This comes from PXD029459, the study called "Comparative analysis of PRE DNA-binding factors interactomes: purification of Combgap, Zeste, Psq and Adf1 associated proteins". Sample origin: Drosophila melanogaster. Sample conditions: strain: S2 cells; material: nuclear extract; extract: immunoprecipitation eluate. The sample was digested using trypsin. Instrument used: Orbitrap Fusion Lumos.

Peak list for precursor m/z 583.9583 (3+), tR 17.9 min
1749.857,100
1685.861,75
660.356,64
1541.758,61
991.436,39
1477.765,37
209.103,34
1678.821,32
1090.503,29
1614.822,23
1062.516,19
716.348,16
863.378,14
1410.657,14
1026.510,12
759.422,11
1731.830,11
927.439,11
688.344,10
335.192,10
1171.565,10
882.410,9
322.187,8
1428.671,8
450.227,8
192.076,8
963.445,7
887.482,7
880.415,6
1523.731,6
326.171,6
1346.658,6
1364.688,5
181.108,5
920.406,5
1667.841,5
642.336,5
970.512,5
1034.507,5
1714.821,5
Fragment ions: 181.11 -> a_2, 209.10 -> b_2, 322.19 -> b_3, 326.17 -> PID internal, 335.19 -> y_3, 642.34 -> y_6-H2O, 660.36 -> y_6, 716.35 -> b_6, 759.42 -> y_7, 863.38 -> b_7, 887.48 -> y_8, 927.44 -> b_8-CH4SO, 963.45 -> a_8, 970.51 -> y_9-CH4SO, 991.44 -> b_8, 1026.51 -> b_9-CH4SO, 1034.51 -> y_9, 1062.52 -> a_9, 1090.50 -> b_9, 1171.57 -> y_10, 1410.66 -> y_12-H2O, 1428.67 -> y_12, 1477.77 -> y_13-CH4SO, 1523.73 -> y_13-H2O, 1541.76 -> y_13, 1614.82 -> y_14-CH4SO, 1678.82 -> y_14, 1749.86 -> parent
Candidate peptides:
  AHIQEHM(+15.99)QVPIDTSK (prob. 0.99)
PTMs: oxidation on M7
Elemental formula: C74H120N22O25S
Mass error: +0.9 ppm
Cleavages seen: 9 of 14
Observed mass: 1748.853 Da